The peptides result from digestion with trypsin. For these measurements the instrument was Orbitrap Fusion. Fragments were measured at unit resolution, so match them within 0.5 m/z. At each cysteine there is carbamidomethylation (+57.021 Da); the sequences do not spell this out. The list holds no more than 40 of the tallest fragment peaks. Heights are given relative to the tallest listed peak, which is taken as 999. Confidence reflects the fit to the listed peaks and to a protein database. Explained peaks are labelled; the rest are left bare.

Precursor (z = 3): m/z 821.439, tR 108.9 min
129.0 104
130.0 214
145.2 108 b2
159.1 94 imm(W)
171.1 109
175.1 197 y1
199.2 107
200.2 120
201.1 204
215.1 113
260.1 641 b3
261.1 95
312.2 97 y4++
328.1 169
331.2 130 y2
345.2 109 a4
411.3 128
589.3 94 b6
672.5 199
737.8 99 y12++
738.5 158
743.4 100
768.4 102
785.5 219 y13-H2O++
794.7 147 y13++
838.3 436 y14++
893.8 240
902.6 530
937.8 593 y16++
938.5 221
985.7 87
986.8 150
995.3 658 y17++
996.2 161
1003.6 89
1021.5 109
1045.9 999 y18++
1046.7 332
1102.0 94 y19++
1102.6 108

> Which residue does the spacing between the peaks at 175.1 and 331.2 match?
A residue mass of 156.1, that of arginine (R), matches the observed gap of 156.1.

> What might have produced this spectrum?
SGDITDAQSIAAWALLLLYERR (0.99)

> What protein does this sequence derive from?
Nudix hydrolase (MSMEG_5118, A0R2H6), residues 158 to 179.